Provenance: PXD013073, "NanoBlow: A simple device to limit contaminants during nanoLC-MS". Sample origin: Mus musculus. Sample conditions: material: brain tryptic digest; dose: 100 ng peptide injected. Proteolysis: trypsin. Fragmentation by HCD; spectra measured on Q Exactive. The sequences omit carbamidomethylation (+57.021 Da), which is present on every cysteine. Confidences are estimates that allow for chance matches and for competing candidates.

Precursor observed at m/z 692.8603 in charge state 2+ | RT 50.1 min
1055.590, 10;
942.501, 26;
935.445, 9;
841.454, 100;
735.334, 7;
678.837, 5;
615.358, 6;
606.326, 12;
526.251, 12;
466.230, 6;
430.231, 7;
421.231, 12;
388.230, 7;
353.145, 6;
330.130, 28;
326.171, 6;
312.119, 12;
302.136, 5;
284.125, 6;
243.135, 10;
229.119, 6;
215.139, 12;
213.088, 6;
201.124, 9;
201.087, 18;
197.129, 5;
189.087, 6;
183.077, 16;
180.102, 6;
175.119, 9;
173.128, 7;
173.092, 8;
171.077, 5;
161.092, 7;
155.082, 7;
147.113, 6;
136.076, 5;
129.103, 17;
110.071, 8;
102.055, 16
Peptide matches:
* EAELTPENIAAAR, 0.99
Molecular formula: C58H97N17O22
Intensity explained: 66%
Bonds covered: 7 of 12
From protein: Microtubule-associated protein 1A (Map1a, Q9QYR6)
Organism: Mus musculus
Peak annotations:
y8: 841.45
b3: 330.13
y9: 942.50
b2: 201.09
a1: 102.06
b2-H2O: 183.08
y8 2+: 421.23
internal LT: 215.14
b3-H2O: 312.12
b5-H2O: 526.25
y10: 1055.59
internal EL: 243.14
y1: 175.12
a2: 173.09
y4: 388.23
y6: 615.36
internal LT-H2O: 197.13
a3: 302.14